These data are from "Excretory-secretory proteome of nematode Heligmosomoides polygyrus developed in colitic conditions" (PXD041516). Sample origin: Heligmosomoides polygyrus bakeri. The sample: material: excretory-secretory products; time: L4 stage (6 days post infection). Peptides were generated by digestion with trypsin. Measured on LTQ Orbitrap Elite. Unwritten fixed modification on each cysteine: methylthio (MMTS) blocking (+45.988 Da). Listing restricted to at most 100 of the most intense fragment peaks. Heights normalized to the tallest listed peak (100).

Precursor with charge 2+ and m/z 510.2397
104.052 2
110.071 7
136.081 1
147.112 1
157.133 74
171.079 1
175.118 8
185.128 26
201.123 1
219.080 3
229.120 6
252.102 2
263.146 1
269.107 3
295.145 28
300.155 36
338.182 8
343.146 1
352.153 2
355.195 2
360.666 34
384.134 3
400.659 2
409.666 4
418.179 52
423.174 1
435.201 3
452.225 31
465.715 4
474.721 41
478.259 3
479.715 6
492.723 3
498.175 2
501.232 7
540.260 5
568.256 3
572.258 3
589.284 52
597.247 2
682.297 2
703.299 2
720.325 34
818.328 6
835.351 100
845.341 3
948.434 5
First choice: ALDMHNYR
Reliability: probable, 90%
Close rivals: AIDMHNYR [outside chance, 10%]
Leucine and isoleucine cannot be told apart here.
Formula: C43H66N14O13S; Calculated monoisotopic mass: 1018.4654 Da; Error: -0.6 ppm; Cleavages seen: 7 of 7; Neutral mass: 1018.465 Da
Peak identities (top candidate): 175.118 -> y1 +R, 338.182 -> y2 +Y, 452.225 -> y3 +N, 589.284 -> y4 +H, 295.145 -> y4 2+, 720.325 -> y5 +M, 360.666 -> y5 2+, 835.351 -> y6 +D, 418.179 -> y6 2+, 948.434 -> y7 +L, 474.721 -> y7 2+, 185.128 -> b2 +AL, 300.155 -> b3 +D, 568.256 -> b5 +MH, 682.297 -> b6 +N, 435.201 -> y3-NH3, 572.258 -> y4-NH3, 703.299 -> y5-NH3, 352.153 -> y5-NH3 2+, 818.328 -> y6-NH3, 409.666 -> y6-NH3 2+, 465.715 -> y7-H2O 2+, 157.133 -> a2, 540.260 -> a5, 501.232 -> precursor-H2O 2+, 201.123 -> int(LD-CO), 229.120 -> int(LD), 269.107 -> int(MH), 384.134 -> int(DMH), 498.175 -> int(DMHN), 104.052 -> immonium M, 110.071 -> immonium H